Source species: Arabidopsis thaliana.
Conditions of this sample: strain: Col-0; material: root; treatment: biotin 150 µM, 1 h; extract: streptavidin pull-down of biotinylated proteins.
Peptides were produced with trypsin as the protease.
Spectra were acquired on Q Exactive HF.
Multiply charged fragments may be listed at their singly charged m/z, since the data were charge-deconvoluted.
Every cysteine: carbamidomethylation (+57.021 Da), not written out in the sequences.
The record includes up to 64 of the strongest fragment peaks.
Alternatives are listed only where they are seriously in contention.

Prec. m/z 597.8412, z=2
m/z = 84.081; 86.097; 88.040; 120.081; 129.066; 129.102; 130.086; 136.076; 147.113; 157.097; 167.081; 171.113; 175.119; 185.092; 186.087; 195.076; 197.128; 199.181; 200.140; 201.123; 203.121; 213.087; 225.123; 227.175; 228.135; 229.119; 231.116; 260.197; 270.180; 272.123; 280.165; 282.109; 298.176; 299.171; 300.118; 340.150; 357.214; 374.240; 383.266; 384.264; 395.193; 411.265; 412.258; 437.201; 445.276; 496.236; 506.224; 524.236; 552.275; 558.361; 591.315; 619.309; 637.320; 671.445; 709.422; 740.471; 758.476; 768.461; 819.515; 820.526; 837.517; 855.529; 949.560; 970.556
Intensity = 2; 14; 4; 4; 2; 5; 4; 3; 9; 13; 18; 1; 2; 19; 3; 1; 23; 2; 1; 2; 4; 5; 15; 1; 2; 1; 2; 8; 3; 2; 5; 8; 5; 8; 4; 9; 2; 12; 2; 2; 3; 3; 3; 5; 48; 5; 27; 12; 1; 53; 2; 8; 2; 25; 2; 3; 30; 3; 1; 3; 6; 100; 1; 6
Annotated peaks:
K-NH3 immonium	84.08
L/I immonium	86.10
D immonium	88.04
y1-H2O	129.10
y1-NH3	130.09
y1	147.11
int(PS-CO)	157.10
int(PS-H2O)	167.08
int(PS)	185.09
int(AN)	186.09
a2	197.13
int(LI-CO)	199.18
int(NL-CO)	200.14
int(SL)	201.12
int(DP)	213.09
b2	225.12
int(LI)	227.18
int(NL)	228.14
int(ID)	229.12
y2	260.20
int(PSL-H2O)	280.17
int(DPS-H2O)	282.11
int(PSL)	298.18
int(IAN)	299.17
int(DPS)	300.12
b3	340.15
y3-NH3	357.21
y3	374.24
int(LIAN)	412.26
b4	437.20
y4	445.28
a5	496.24
b5-H2O	506.22
b5	524.24
y5	558.36
b6-H2O	619.31
b6	637.32
y6	671.45
y7-H2O	740.47
y7	758.48
y8-H2O	837.52
y8	855.53
y9	970.56
Rank 1: [Gln->pyro-Glu]-QIDPSLIANLK, 99%
Modified residues: cyclisation to pyroglutamate on the N-terminus; Calculated monoisotopic mass: 1193.6656 Da; Bond coverage: 9 of 10; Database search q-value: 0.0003; Observed mass: 1193.668 Da; Stretches of unproven order: Q1-I2